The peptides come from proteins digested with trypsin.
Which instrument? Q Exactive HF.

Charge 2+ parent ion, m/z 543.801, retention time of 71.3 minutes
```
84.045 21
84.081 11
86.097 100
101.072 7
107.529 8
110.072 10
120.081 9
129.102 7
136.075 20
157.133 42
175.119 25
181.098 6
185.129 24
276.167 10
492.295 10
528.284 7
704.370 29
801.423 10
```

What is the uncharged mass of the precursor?
1085.587 Da, obtained as 2 × (m/z − 1.00728).

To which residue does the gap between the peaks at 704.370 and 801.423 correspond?
Delta = 97.053; match: proline (P) (residue mass 97.053).

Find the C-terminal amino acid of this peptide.
Arginine, R.

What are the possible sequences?
ALTPPDVFAR (confidence 98%)

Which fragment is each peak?
86.097: immonium L/I; 120.081: immonium F; 157.133: a2; 175.119: y1; 185.129: b2; 492.295: y4; 704.370: y6; 801.423: y7

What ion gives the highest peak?
The peak at m/z 86.097 comes from immonium L/I, that is, the immonium ion of leucine or isoleucine.

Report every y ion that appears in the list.
y1, y4, y6 and y7.